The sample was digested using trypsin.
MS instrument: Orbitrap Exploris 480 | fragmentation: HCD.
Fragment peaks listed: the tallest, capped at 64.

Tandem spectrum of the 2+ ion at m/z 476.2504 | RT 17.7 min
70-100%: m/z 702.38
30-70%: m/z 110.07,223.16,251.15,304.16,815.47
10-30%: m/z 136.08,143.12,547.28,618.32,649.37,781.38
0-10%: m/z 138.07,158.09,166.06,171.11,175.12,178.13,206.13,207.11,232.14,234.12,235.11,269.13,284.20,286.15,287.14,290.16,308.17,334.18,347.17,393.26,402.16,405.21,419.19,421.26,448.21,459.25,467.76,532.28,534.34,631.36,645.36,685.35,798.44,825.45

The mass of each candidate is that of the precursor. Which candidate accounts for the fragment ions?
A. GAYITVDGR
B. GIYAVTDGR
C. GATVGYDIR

Final answer: B, GIYAVTDGR.

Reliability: very strong
Peak assignments: 136.08: imm. Y; 618.32: y6; 547.28: y5; 781.38: y7; 143.12: a2; 175.12: y1; 448.21: y4; 232.14: y2; 334.18: b3; 171.11: b2; 158.09: y1-NH3; 347.17: y3; 405.21: b4